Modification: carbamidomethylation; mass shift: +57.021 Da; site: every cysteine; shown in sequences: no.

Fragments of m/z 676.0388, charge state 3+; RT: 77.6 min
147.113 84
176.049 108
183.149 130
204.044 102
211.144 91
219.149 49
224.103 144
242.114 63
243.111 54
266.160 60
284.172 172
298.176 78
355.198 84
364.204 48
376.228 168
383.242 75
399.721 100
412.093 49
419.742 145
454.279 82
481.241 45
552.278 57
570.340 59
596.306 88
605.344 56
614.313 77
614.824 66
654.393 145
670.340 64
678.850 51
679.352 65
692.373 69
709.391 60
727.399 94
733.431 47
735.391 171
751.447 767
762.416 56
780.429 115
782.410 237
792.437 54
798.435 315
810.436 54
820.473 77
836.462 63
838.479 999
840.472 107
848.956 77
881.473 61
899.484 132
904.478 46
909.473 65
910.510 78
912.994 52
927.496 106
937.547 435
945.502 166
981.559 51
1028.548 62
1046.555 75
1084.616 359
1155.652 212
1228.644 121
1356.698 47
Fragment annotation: 147.113 -> y1 +K; 284.172 -> y2 +H; 383.242 -> y3 +V; 454.279 -> y4 +A; 654.393 -> y6 +SL; 751.447 -> y7 +P; 376.228 -> y7 2+; 838.479 -> y8 +S; 419.742 -> y8 2+; 937.547 -> y9 +V; 1084.616 -> y10 +F; 1155.652 -> y11 +A; 836.462 -> y17 2+; 242.114 -> b2 +[+43.0058]-TP; 355.198 -> b3 +L; 266.160 -> y2-H2O; 733.431 -> y7-H2O; 820.473 -> y8-H2O; 224.103 -> b2-H2O; 183.149 -> int. PL-CO; 211.144 -> int. PL; 298.176 -> int. PLS; 605.344 -> int. PSLAVH
Top candidate: [+43.0058]-TPLSTGGTLAFVSPSLAVHK (0.99)
Elemental formula: C91H148N24O28; From protein: Transcriptional repressor p66-alpha (GATAD2A, Q86YP4); Protein's organism: Homo sapiens; Observed mass: 2025.095 Da; Residues whose order the peaks leave open: T1-P2, S4-L9, S15-L16

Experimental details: The sample was prepared from Homo sapiens. Sample details: strain: U2OS; treatment: untreated; time: 0 h; extract: His10-SUMO-2 conjugate purification (denaturing). The digestion used trypsin. Spectra were acquired by HCD fragmentation.